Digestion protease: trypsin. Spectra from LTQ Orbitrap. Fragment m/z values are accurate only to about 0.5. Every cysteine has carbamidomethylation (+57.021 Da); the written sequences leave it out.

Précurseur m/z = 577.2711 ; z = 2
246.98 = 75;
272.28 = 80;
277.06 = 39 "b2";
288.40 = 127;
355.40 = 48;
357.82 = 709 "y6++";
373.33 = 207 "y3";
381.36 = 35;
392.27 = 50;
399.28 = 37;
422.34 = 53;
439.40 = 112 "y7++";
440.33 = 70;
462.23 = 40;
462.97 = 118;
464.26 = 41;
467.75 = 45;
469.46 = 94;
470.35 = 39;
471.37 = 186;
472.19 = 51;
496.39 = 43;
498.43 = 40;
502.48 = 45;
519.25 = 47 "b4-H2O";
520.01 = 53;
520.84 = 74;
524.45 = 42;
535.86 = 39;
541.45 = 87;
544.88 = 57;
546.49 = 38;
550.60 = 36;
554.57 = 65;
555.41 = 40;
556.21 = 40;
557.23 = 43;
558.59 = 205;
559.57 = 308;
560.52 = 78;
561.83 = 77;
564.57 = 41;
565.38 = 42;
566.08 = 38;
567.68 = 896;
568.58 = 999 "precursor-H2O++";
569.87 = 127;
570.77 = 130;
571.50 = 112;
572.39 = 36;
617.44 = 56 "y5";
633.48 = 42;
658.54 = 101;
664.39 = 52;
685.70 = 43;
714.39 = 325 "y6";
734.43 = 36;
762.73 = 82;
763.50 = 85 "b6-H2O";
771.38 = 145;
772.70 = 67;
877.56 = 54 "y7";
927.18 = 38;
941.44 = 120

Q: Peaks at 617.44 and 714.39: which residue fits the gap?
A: With a residue mass of 97.05, proline (P) matches the gap of 96.95.

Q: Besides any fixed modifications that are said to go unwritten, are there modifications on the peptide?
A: Yes, it has oxidation on M6.

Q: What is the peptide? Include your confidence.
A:
* EFYPPM[Oxidation]PTR (high, 98%)

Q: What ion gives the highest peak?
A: m/z 568.58 is assigned as precursor-H2O++, that is, the whole peptide after loss of water.

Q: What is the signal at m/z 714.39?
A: At m/z 714.39: y6, corresponding to the last 6 residues (PPMPTR), charge 1+.